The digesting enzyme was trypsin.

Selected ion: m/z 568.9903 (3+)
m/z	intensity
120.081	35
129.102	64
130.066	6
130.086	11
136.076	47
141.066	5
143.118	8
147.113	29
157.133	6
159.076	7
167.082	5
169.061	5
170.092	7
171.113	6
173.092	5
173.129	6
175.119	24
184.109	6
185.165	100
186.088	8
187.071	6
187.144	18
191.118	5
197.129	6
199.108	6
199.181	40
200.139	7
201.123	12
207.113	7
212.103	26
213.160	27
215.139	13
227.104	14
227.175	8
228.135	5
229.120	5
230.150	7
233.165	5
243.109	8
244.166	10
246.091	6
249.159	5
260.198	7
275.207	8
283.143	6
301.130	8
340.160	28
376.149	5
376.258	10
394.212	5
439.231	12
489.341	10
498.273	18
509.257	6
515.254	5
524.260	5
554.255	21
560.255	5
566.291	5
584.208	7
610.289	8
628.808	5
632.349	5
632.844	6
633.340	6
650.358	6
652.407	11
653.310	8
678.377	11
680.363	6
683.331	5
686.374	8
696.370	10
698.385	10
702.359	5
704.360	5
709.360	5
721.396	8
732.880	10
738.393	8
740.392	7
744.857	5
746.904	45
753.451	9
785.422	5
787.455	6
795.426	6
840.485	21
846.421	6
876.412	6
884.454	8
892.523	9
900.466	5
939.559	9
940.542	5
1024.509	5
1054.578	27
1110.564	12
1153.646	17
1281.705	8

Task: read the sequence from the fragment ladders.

The neutral mass is 1703.949 Da for the 3+ precursor at m/z 568.9903.

y series from the C-terminal end, starting value H2O + H+ (19.018):
y1 147.113: +128.095 = K
y2 275.207: +128.094 = K
y3 376.258: +101.051 = T
y4 489.341: +113.083 = L/I
y5 652.407: +163.066 = Y
y6 753.451: +101.044 = T
y7 840.485: +87.034 = S
y8 939.559: +99.074 = V
y9 1054.578: +115.019 = D
y10 1153.646: +99.068 = V
y11 1281.705: +128.059 = Q
Interval from the last y ion to the full peptide (MH+): 423.25 = a gap (residues unknown)

So far the sequence reads (423.25 Da)QVDVSTYLTKK, with masses in place of the unread parts. L is written for L/I.

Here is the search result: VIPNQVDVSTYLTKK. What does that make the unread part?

The gap of 423.25 is VIPN, calculated 423.248.
Total: 1703.946 Da calculated, 1703.949 Da from the precursor.

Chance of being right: 0.99
Fragment assignments:
185.165: a(2)
129.102: y(1)-H2O
136.076: imm. Y
746.904: y(13)++
147.113: y(1)
340.160: int PNQ
213.160: b(2)
1054.578: y(9)
554.255: int PNQVD
840.485: y(7)
498.273: y(13)+++
1153.646: y(10)
439.231: int PNQV
652.407: y(5)
130.086: y(1)-NH3
698.385: y(12)++
376.258: y(3)
489.341: y(4)
753.451: y(6)
939.559: y(8)
738.393: y(13)-NH3++
1281.705: y(11)
275.207: y(2)
633.340: y(11)-NH3++ isotope
632.844: y(11)-NH3++
632.349: y(11)-H2O++